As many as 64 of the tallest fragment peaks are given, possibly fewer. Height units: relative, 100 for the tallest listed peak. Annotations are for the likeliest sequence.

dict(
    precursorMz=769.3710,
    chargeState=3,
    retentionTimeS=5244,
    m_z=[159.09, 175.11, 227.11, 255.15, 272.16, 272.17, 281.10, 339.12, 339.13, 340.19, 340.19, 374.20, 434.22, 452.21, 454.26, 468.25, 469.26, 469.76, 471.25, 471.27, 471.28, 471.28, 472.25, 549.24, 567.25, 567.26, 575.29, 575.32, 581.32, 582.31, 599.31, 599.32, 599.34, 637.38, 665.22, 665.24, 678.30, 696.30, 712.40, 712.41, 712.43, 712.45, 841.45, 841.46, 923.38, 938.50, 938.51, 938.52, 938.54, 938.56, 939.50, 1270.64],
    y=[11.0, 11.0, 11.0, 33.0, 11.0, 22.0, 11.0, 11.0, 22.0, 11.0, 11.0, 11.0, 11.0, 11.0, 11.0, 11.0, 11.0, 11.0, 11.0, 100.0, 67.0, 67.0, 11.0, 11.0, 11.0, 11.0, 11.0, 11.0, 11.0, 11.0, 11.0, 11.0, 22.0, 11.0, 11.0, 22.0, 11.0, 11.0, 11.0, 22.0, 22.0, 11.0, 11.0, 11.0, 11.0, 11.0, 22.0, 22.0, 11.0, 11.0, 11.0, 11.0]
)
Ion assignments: 471.27: y4; 599.32: y5 +Q; 712.41: y6 +L; 841.45: y7 +E; 938.50: y8 +P; 469.76: y8++; 575.29: b5; 582.31: y5-NH3; 272.17: a2; 468.25: internal-PELQ; 159.09: immonium W
What it could be: {"WLFGAPGDS(ph)IDEPELQPAQR": "good, 90%"}
Modified residues: phosphorylation on S9
Theoretical neutral mass: 2305.0416 Da
Error: +21.5 ppm
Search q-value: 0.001
Protein's organism: Chlamydomonas reinhardtii
Precursor neutral mass: 2305.091 Da

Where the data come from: The sample originates from Chlamydomonas reinhardtii. The peptides come from proteins digested with trypsin. Mass spectrometer: TripleTOF 5600.